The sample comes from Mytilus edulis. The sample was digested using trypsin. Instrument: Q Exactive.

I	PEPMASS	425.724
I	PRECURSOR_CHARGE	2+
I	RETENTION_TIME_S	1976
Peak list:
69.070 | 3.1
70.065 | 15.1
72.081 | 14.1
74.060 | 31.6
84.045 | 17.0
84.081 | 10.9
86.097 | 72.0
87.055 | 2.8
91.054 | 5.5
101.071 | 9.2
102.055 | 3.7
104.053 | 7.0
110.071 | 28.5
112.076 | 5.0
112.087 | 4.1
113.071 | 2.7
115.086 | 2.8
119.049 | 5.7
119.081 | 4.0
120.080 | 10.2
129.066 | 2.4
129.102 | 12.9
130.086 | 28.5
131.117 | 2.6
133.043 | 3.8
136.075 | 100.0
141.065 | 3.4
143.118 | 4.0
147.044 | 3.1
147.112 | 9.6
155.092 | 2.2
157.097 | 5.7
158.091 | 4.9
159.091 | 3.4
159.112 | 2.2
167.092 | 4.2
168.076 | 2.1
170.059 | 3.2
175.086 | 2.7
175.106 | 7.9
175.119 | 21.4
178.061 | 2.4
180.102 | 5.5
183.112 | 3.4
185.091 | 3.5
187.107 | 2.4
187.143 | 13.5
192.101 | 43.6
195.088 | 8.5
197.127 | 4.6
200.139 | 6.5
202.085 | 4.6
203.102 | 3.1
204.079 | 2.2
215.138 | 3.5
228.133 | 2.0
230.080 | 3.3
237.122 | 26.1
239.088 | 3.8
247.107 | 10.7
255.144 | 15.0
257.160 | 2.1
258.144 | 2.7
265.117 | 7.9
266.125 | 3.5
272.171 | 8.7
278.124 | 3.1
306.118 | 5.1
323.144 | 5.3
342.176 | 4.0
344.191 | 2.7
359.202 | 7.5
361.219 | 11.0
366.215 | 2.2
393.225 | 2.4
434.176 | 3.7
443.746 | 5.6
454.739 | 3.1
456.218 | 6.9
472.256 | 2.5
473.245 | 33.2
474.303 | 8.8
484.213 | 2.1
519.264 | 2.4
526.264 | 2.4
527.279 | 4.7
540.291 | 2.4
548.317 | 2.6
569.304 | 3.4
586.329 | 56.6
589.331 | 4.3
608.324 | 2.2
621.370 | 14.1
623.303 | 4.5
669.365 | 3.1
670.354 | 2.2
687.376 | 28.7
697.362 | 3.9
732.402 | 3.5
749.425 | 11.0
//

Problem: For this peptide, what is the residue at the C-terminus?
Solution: Arginine, symbol R.

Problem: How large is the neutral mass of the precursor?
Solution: That works out to 849.433 Da: (m/z − 1.00728) × 2.

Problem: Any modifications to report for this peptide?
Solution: No.

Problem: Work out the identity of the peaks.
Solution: y1+ +R at 175.12, y2+ +P at 272.17, y3+ +S at 359.20, y4+ +N at 473.25, y5+ +L at 586.33, y6+ +T at 687.38, y6++ at 344.19, b2+ +YT at 265.12, y1-NH3+ at 158.09, y2-NH3+ at 255.14, y3-NH3+ at 342.18, y4-NH3+ at 456.22, y5-NH3+ at 569.30, y6-H2O+ at 669.37, y6-NH3+ at 670.35, b2-H2O+ at 247.11, int SP-CO at 157.10, int SP at 185.09, int TL-CO at 187.14, int TL-H2O at 197.13, int LN-CO at 200.14, int TL at 215.14, int LN at 228.13, imm. P at 70.07, imm. T at 74.06, imm. L/I at 86.10, imm. N at 87.06, imm. R-NH3 at 112.09, imm. Y at 136.08

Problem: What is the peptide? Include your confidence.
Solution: YTLNSPR (prob. 99%)

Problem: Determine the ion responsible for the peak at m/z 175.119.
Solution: What appears at m/z 175.119 is y1+, namely the last residue (R), charge 1+.

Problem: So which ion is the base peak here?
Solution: That peak, m/z 136.075, is imm. Y: the immonium ion of tyrosine.

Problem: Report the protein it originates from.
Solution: phytanoyl-CoA dioxygenase (MEDL_18002, A0A8S3R9S9), residues 37 to 43.

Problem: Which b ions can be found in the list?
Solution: b2.